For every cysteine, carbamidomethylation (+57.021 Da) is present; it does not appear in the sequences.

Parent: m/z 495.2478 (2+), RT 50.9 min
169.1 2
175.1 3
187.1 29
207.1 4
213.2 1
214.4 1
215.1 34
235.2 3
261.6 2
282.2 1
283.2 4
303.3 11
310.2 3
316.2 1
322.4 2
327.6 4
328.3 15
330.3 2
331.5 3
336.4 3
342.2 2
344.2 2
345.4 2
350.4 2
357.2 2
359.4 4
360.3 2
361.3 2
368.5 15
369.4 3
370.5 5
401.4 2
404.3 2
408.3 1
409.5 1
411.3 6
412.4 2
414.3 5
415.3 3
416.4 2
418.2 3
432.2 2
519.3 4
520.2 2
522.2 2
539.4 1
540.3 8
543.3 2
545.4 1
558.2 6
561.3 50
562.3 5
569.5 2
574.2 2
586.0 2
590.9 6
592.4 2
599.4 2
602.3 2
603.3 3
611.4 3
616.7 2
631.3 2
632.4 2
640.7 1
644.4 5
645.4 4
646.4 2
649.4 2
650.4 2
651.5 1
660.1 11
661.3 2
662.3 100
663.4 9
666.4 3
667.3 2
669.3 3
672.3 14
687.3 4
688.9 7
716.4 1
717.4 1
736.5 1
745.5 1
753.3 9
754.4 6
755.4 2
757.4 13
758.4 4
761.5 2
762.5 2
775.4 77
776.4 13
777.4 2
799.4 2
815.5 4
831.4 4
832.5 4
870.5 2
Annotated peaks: y1 (175.1), a2 (187.1), b2 (215.1), y2 (303.3), b3-H2O (310.2), b3 (328.3), b4-H2O (411.3), y3-H2O (414.3), b5-H2O (540.3), y4-H2O (543.3), b5 (558.2), y4 (561.3), y4 13C (562.3), y5-H2O (644.4), y5 (662.3), y5 13C (663.4), b6-H2O (669.3), b6 (687.3), y6-H2O (757.4), y6 (775.4), y6 13C (776.4), b7 (815.5)
Interpretation: DVLTEEQR
Conf.: 0.99
Formula: C40H68N12O17 | Calculated monoisotopic mass: 988.4825 Da | Bond coverage: 6 of 7 | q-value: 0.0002 | From protein: Repressor CpxP (B9G79_14095, A0A1Z3NAX6) | Protein positions: 124-131 | Species: Bdellovibrio bacteriovorus | Neutral mass: 988.481 Da | Order not fixed by the main ion series: D1-V2

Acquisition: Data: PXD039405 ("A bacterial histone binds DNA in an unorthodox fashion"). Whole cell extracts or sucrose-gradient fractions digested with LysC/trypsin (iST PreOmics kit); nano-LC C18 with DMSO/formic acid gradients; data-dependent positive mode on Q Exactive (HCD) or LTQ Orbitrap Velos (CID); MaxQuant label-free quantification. The sample: organism: Bdellovibrio bacteriovorus; material: cells; extract: sucrose gradient top fraction (soluble cytosolic proteins); method: LTQ Orbitrap Velos, CID, 120 min stepped gradient. Proteins were proteolysed with trypsin. For these spectra the fragmentation method was CID. Fragment m/z values are accurate only to about 0.5.